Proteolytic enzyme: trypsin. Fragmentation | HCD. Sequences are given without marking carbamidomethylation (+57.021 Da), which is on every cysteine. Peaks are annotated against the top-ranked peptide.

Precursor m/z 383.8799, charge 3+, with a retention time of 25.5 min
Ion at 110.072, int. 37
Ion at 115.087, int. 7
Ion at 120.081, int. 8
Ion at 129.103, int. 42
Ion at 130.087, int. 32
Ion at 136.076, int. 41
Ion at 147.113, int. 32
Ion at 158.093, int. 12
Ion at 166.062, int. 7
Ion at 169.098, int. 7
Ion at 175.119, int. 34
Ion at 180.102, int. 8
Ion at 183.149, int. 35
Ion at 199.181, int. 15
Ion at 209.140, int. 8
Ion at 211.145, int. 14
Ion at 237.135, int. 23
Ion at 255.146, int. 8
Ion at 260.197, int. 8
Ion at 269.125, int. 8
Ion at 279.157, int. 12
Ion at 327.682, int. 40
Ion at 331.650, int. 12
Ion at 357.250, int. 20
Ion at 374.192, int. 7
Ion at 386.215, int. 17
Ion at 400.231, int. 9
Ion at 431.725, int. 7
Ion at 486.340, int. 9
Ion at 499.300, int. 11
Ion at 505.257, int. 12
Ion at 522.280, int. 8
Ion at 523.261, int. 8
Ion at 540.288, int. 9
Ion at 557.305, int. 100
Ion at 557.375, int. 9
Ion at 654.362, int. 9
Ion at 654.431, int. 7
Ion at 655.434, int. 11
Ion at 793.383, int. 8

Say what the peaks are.
147.113: y1+ +K
260.197: y2+ +I
357.250: y3+ +P
400.231: b3+ +RKD
793.383: b6+ +ETY
129.103: y1-H2O+
130.087: y1-NH3+
136.076: Y immonium

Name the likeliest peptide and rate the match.
RKDETYPIK
Certainty: very strong
Not ruled out: n/a

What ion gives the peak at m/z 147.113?
m/z 147.113 corresponds to y1+, i.e. the last residue (K), charge 1+.

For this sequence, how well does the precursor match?
The theoretical value, m/z 383.8803, yields a relative error of -1.0 ppm.

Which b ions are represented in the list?
b3 and b6.

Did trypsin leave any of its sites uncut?
2 (after R1 and K2).